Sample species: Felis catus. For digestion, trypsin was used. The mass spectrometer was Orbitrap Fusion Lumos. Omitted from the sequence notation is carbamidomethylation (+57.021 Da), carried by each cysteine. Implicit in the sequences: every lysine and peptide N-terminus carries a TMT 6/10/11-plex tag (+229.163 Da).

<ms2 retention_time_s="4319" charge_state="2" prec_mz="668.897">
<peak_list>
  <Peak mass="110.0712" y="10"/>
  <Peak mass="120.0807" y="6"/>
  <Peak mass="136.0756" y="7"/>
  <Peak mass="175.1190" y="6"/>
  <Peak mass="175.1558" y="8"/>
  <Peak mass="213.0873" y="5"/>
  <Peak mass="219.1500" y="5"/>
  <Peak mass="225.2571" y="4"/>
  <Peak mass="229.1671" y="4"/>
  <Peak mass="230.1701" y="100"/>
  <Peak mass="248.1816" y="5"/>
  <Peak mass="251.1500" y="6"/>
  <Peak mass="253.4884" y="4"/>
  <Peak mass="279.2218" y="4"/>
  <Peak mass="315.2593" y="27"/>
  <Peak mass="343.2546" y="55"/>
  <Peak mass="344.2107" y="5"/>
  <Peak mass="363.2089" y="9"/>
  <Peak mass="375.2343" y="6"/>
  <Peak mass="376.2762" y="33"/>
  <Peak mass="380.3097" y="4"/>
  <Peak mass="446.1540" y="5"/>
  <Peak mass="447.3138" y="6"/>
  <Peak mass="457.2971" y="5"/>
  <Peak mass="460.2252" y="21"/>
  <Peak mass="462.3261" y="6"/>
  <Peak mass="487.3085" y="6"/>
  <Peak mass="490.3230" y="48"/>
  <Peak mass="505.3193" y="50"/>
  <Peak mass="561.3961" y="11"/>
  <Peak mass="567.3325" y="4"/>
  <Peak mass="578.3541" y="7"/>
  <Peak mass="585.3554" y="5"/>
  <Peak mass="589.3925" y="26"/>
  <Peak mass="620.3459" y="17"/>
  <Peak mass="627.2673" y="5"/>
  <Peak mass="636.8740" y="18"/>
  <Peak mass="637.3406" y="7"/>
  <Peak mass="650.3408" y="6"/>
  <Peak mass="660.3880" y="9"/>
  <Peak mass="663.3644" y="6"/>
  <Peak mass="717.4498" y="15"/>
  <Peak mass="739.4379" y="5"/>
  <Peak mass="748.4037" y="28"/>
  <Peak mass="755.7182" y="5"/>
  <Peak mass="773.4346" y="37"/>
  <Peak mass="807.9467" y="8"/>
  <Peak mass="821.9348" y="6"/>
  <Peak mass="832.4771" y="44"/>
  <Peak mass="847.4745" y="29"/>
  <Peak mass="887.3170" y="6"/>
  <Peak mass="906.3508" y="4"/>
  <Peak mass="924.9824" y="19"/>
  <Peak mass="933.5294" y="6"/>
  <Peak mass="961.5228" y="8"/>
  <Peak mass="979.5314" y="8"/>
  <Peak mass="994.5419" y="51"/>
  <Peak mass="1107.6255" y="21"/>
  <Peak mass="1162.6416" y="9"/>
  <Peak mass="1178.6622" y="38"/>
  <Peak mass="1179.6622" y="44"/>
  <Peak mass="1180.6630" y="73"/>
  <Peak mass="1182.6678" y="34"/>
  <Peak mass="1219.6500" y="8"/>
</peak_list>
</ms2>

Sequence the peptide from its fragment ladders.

A precursor at m/z 668.897 with charge 2+ means a neutral mass of 1335.779 Da.

y series, reading in from the C-terminus, initial value water plus a proton (19.018):
y1 376.2762: +357.2584 = K(+229.16)
y2 505.3193: +129.0431 = E
y3 620.3459: +115.0266 = D
y4 748.4037: +128.0578 = Q
y5 847.4745: +99.0708 = V
y6 994.5419: +147.0674 = F
MH+ exceeds the last y ion by 342.24, corresponding to L/I with the terminal +229.16

Take a proton (1.007) as the start and read the b series from the N-terminus:
b1 343.2546: +342.2473 = L/I with the terminal +229.16
b2 490.3230: +147.0684 = F
b3 589.3925: +99.0695 = V
b4 717.4498: +128.0573 = Q
b5 832.4771: +115.0273 = D
b6 961.5228: +129.0457 = E
From the last b ion to the whole peptide (MH+ - H2O): 357.25 = K(+229.16)

Sequence matched: LFVQDEK (theoretical mass 1335.780 Da). Caveat: nothing in these steps tells L from I.

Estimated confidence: almost certain, 99%
What each peak is: 230.17: whole tag | 343.25: b1 | 994.54: y6 | 505.32: y2 | 490.32: b2 | 832.48: b5 | 376.28: y1 | 847.47: y5 | 748.40: y4 | 315.26: a1 | 589.39: b3 | 620.35: y3 | 717.45: b4 | 561.40: a3 | 660.39: precursor-NH3^2 | 961.52: b6 | 462.33: a2 | 487.31: y2-H2O | 933.53: a6 | 120.08: immonium F